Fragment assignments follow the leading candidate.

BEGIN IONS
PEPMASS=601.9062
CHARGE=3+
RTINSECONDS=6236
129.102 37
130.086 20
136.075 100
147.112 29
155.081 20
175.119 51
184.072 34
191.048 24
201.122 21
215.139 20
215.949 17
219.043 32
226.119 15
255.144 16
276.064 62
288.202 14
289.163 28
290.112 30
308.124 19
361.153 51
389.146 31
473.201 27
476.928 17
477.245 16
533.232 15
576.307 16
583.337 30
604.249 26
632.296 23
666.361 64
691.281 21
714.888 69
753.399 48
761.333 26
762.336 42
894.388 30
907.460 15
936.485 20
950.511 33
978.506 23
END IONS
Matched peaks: {"y1 +R": 175.12, "y6": 604.25, "y7 +S": 691.28, "b2 +GP": 155.08}
Ranked matches:
1) GPGDGAEEEEAASGGPGC(+58.01)R | low, 60%
2) another sequence or form | low, 40%
Measured neutral mass: 1802.697 Da

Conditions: Species in the dataset: Callithrix jacchus and Mus musculus. The sample: health: normal; time: adult; extract: postsynaptic density fraction. The proteins were cleaved with trypsin. For these measurements the instrument was Q Exactive HF-X and fragmentation was done by HCD.